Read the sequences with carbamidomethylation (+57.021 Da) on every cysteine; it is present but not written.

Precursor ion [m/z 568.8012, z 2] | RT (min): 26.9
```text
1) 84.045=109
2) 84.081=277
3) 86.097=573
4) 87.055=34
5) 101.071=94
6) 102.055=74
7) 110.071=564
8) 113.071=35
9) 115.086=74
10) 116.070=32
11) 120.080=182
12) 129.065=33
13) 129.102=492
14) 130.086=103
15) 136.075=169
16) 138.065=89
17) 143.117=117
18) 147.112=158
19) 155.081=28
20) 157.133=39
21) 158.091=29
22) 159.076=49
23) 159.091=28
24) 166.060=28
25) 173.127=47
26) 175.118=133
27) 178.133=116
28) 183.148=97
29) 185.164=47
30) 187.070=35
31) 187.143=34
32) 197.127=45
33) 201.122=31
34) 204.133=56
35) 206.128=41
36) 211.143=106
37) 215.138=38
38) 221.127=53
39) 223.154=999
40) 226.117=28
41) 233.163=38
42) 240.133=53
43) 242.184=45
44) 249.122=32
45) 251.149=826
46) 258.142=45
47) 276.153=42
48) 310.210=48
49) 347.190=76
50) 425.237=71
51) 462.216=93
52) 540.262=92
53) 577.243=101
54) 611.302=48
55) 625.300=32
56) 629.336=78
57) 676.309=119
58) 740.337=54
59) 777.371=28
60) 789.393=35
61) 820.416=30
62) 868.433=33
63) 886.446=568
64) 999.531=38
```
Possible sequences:
  HLPIVDDAEK 99%
Mods: none; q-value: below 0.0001; From protein: CBS domain-containing protein (PHATRDRAFT_47178, B7G2R8); Species: Phaeodactylum tricornutum; Observed mass: 1135.588 Da; Stretches of unproven order: none
Peak assignments: 147.112 y1; 276.153 y2; 347.190 y3; 462.216 y4; 577.243 y5; 676.309 y6; 789.393 y7; 886.446 y8; 999.531 y9; 251.149 b2; 129.102 y1-H2O; 130.086 y1-NH3; 258.142 y2-H2O; 868.433 y8-H2O; 223.154 a2; 159.076 internal DA-CO; 183.148 internal LP-CO; 187.070 internal DA; 211.143 internal LP; 310.210 internal PIV; 425.237 internal PIVD; 540.262 internal PIVDD; 611.302 internal PIVDDA; 84.045 immonium E-H2O; 84.081 immonium K-NH3; 86.097 immonium L/I; 102.055 immonium E; 110.071 immonium H

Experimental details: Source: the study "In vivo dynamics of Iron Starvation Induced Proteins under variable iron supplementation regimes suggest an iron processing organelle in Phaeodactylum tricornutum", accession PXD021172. Material from Phaeodactylum tricornutum was analysed. Sample conditions: material: cells. Protease used: trypsin. Recorded on Q Exactive Plus.